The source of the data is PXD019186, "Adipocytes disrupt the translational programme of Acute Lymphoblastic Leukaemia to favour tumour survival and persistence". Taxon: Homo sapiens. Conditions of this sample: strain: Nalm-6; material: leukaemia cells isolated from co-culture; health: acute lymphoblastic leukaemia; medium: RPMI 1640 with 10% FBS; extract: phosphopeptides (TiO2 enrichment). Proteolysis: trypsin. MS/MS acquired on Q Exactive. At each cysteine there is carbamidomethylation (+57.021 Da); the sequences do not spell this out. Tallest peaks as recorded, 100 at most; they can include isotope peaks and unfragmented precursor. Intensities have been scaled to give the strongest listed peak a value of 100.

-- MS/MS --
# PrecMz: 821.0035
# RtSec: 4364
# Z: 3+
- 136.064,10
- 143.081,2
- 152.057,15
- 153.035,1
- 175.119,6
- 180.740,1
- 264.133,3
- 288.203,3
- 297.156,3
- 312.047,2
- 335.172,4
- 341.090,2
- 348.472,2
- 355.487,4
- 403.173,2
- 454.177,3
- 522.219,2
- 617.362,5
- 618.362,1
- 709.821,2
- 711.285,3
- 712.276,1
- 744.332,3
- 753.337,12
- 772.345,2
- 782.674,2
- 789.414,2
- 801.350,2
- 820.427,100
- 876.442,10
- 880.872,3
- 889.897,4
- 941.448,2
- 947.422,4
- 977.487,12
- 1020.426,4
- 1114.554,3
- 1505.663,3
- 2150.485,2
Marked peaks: y14^2 = 753.337, y9 = 977.487, y8 = 876.442, y1 = 175.119, y5 = 617.362, y16^2 = 889.897, y2 = 288.203, y14-18^2 = 744.332, y14 = 1505.663, y10 = 1114.554, y7 = 789.414, y13^2 = 709.821, y5 M+1 = 618.362
Rank 1: QCS[Phospho]LNCISSGCHTSGDSLELR (confidence 99%)
Formula: C92H154N31O40PS3
Monoisotopic mass: 2459.9869 Da
Precursor mass error: +0.7 ppm
Cleavages seen: 10 of 20
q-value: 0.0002
From protein: Protein TASOR 2 (TASOR2, Q5VWN6)
Residues the ladder does not order: Q1-N5, C6-I7, S9-C11, G15-D16, S17-E19